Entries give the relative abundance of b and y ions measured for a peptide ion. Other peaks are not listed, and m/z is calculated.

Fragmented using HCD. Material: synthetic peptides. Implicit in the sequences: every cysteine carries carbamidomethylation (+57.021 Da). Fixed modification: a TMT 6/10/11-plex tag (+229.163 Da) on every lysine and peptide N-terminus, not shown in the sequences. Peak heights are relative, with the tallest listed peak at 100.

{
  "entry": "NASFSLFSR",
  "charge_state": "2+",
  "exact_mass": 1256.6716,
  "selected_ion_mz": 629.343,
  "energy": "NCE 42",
  "peaks": [[736.383, 100, "b5"], [175.119, 96, "y1"], [502.282, 61, "b3"], [344.213, 59, "b1"], [649.351, 50, "b4"], [415.250, 36, "b2"], [849.467, 28, "b6"], [262.151, 21, "y2"], [409.219, 16, "y3"], [843.436, 15, "y7"], [914.473, 15, "y8"], [609.336, 14, "y5"], [522.303, 11, "y4"], [756.404, 8, "y6"], [996.535, 4, "b7"]]
}

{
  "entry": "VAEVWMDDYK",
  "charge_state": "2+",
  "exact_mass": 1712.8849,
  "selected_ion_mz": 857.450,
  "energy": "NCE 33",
  "peaks": [[539.339, 100, "y2"], [529.318, 81, "b3"], [628.387, 63, "b4"], [329.239, 55, "b1"], [654.366, 42, "y3"], [376.276, 35, "y1"], [1086.513, 34, "y6"], [1175.560, 33, "b8"], [400.276, 30, "b2"], [814.466, 28, "b5"], [900.433, 27, "y5"], [1060.533, 22, "b7"], [1385.661, 20, "y9"], [769.393, 19, "y4"], [1185.581, 15, "y7"], [945.507, 9, "b6"], [1314.624, 7, "y8"], [1338.624, 4, "b9"]]
}

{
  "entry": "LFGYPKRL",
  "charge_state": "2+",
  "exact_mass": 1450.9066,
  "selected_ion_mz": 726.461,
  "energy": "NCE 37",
  "peaks": [[343.254, 100, "b1"], [1109.667, 74, "y7"], [660.913, 39, "b7(2+)"], [710.407, 39, "b4"], [962.598, 34, "y6"], [490.323, 33, "b2"], [547.344, 31, "b3"], [742.514, 27, "y4"], [555.337, 13, "y7(2+)"], [288.203, 9, "y2"], [905.577, 9, "y5"], [582.863, 8, "b6(2+)"], [371.760, 4, "y4(2+)"]]
}

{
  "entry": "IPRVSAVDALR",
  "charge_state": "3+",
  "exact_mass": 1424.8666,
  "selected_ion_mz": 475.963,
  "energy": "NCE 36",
  "peaks": [[534.324, 100, "b8(2+)"], [175.119, 45, "y1"], [359.240, 45, "y3"], [569.843, 30, "b9(2+)"], [343.254, 26, "b1"], [731.405, 18, "y7"], [298.708, 16, "b3(2+)"], [474.267, 15, "y4"], [542.317, 15, "y10(2+)"], [573.336, 12, "y5"], [644.373, 11, "y6"], [830.473, 10, "y8"], [626.385, 9, "b10(2+)"], [1067.641, 7, "b8"], [476.811, 6, "b7(2+)"], [427.276, 5, "b6(2+)"], [1138.678, 3, "b9"], [288.203, 2, "y2"], [391.758, 2, "b5(2+)"], [348.242, 1, "b4(2+)"]]
}